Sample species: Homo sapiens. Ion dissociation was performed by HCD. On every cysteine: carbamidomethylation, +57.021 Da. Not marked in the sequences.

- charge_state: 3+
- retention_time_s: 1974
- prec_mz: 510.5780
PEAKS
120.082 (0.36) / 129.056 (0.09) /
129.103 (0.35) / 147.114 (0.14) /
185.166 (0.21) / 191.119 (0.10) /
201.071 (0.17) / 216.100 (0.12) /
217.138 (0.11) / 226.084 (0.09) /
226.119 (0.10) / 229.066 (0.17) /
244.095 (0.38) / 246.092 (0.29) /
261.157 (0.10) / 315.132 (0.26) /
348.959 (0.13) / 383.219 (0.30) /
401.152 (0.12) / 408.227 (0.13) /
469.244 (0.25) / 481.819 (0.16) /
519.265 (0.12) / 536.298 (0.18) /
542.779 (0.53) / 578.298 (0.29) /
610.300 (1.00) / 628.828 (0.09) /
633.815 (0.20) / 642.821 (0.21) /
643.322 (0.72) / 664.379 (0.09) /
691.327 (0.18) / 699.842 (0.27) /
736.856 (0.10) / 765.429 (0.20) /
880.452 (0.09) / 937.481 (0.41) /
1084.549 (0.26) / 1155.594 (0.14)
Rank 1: MNEAFGDTKFSAVL
Probability: 90%
Mods: none
Elemental formula: C68H104N16O22S
Theoretical neutral mass: 1528.7232 Da
Explained intensity: 47%
Bond coverage: 8 of 13
Stretches of unproven order: T8-K9, F10-L14
Fragment matches:
536.298: y5
765.429: y7
383.219: y7++
880.452: y8
937.481: y9
469.244: y9++
1084.549: y10
542.779: y10++
1155.594: y11
578.298: y11++
642.821: y12++
699.842: y13++
246.092: b2
633.815: y12-H2O++
691.327: y13-NH3++
229.066: b2-NH3
120.082: F immonium